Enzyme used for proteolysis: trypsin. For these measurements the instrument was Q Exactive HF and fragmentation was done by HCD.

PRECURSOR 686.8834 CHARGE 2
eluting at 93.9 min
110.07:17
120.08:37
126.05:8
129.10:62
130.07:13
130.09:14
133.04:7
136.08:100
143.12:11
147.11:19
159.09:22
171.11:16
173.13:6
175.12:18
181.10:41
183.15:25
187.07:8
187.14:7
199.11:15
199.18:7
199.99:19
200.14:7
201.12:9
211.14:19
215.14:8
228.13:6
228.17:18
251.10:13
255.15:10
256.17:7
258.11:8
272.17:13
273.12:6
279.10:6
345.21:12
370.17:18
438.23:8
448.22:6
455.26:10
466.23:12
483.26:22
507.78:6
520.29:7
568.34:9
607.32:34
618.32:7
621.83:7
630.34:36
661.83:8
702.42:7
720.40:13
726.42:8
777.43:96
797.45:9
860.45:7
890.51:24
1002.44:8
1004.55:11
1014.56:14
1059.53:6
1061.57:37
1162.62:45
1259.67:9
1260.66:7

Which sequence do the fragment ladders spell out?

Converting the precursor at m/z 686.8834 (2+) to neutral mass gives 1371.752 Da.

Here is the y series, read from the C-terminus and starting from water plus a proton (19.018):
y1 175.12: +156.10 = R
y2 272.17: +97.05 = P
y4 520.29: +248.12 = a gap (could be F + T, in either order)
y5 607.32: +87.03 = S
y6 720.40: +113.08 = L/I
y7 777.43: +57.03 = G
y8 890.51: +113.08 = L/I
y9 1004.55: +114.04 = N
y10 1061.57: +57.02 = G
y11 1162.62: +101.05 = T
y12 1259.67: +97.05 = P
Between the last y ion and the whole peptide (MH+): 113.09 = L/I

b series, read from the N-terminus, beginning at a proton (1.007):
b2 211.14: +210.13 = a gap (could be L/I + P, in either order)
b(n) 483.26: +272.12 = residues left unassigned

So far the sequence reads LPTGNLGLS<gap 248.12>PR, with masses in place of the unread parts. L = Leu or Ile.

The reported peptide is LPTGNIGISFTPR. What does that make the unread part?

248.12: FT, 248.116 by calculation
Total: 1371.751 Da calculated, 1371.752 Da from the precursor.

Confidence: 99%
Peak labels:
m/z 120.08: imm. F
m/z 143.12: internal IG-28
m/z 171.11: internal IG
m/z 173.13: internal IS-28
m/z 175.12: y1
m/z 181.10: internal PT-18
m/z 183.15: a2
m/z 199.11: internal PT
m/z 200.14: internal NI-28
m/z 201.12: internal IS
m/z 211.14: b2
m/z 228.13: internal NI
m/z 255.15: y2-17
m/z 272.17: y2
m/z 273.12: internal TGN
m/z 370.17: internal PTGN
m/z 455.26: a5
m/z 466.23: b5-17
m/z 483.26: b5
m/z 520.29: y4
m/z 607.32: y5
m/z 621.83: y12-17(2+)
m/z 630.34: y12(2+)
m/z 720.40: y6
m/z 777.43: y7
m/z 890.51: y8
m/z 1004.55: y9
m/z 1061.57: y10
m/z 1162.62: y11
m/z 1259.67: y12